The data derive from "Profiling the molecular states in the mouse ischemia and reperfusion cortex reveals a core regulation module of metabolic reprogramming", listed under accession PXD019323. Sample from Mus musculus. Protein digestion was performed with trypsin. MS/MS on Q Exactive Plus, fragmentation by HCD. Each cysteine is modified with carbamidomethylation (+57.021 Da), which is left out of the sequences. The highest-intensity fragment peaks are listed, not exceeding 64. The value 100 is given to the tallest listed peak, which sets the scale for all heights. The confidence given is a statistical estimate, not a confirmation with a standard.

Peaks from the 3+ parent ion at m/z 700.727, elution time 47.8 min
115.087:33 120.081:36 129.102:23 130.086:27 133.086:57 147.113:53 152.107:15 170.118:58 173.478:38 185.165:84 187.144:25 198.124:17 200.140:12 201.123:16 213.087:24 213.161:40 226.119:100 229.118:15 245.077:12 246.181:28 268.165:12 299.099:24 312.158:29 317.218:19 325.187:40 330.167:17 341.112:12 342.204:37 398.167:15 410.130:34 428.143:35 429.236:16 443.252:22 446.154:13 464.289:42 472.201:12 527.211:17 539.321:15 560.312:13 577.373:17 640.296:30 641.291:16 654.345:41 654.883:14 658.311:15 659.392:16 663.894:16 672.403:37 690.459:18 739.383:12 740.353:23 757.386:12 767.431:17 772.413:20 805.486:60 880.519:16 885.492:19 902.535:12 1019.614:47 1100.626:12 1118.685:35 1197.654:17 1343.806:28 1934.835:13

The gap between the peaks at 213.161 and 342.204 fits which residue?
Delta = 129.043; match: glutamate (E) (residue mass 129.043).

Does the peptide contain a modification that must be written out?
Yes, it bears hydroxyisobutyrylation on K11.

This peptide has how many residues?
Its length is 18 residues.

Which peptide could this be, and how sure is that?
- VLEDNSVPQVK(+86.04)DIIFAVK	probable, 90%

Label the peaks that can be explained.
int. PQ = 226.119; a_2 = 185.165; y_7 = 805.486; y_1 = 147.113; y_8 = 1019.614; y_4 = 464.289; int. PQVK(+86.04)D = 654.345; b_2 = 213.161; int. VPQ = 325.187; b_3 = 342.204; y_11^2 = 672.403; imm. F = 120.081; y_9 = 1118.685; b_6-H2O = 640.296; y_11 = 1343.806; y_2 = 246.181; y_1-NH3 = 130.086; y_1-H2O = 129.102; b_7-NH3 = 740.353; int. K(+86.04)DI = 443.252; y_3 = 317.218; y_6 = 690.459; y_5 = 577.373; int. PQVK(+86.04)DI = 767.431; int. K(+86.04)D = 330.167; int. PQ-CO = 198.124; int. DI-CO = 201.123; int. VK(+86.04)D = 429.236; y_11-NH3^2 = 663.894; int. PQVK(+86.04) = 539.321; int. DI = 229.118; b_6 = 658.311; int. EDNS = 446.154; int. ED = 245.077

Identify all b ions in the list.
b2, b3 and b6.

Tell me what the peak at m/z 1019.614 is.
The peak at m/z 1019.614 belongs to y_8, i.e. the last 8 residues (KDIIFAVK), charge 1+.

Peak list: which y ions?
y1, y2, y3, y4, y5, y6, y7, y8, y9 and y11.

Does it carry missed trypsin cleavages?
None.